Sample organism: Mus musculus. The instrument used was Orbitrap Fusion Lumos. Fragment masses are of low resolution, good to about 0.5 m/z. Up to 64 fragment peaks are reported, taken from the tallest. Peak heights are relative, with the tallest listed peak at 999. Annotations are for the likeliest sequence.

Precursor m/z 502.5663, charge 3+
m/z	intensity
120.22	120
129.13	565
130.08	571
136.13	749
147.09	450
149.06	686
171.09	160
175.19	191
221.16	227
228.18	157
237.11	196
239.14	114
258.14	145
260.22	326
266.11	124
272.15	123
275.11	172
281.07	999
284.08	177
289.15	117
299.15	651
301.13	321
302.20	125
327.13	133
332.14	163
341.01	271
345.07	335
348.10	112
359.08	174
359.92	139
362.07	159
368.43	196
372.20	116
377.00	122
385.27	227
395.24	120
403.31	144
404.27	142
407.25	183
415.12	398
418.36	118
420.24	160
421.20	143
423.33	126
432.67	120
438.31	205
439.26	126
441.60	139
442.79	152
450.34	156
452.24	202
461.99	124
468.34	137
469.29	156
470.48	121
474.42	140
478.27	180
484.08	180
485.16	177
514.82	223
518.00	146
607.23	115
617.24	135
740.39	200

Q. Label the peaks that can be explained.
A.
147.09  y_1 +K
260.22  y_2 +L
407.25  y_3 +F
478.27  y_4 +A
301.13  b_2 +YH
348.10  b_5²⁺ +HQE
450.34  b_7²⁺ +GM(ox)
514.82  b_8²⁺ +E
129.13  y_1-H2O
120.22  imm F
136.13  imm Y

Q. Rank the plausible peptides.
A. YHHQEGM(ox)EAFLK
ID confidence: 0.99

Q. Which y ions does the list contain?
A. y1, y2, y3 and y4.